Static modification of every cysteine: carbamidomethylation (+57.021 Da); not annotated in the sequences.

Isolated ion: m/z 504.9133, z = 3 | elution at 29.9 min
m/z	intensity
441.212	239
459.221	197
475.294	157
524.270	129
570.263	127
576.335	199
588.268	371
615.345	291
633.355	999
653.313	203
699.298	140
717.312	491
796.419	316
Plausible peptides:
1) M(ox)PTLEEYGTNLTK, very high
Formula: C65H105N15O24S
Theoretical neutral mass: 1511.7178 Da
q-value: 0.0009
Fragment annotation: 441.212 is b4-H2O, 524.270 is b5-CH4SO, 570.263 is b5-H2O, 576.335 is y5, 588.268 is b5, 615.345 is y6-H2O, 633.355 is y6, 653.313 is b6-CH4SO, 699.298 is b6-H2O, 717.312 is b6, 796.419 is y7

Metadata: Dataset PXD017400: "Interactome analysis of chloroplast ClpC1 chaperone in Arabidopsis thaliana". The analysed material came from Arabidopsis thaliana. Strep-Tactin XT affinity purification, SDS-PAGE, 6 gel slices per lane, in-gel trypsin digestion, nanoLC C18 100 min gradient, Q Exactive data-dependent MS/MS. Sample conditions: material: rosette leaf, StrepTactin affinity eluate. Digestion enzyme: trypsin. Instrument: Q Exactive.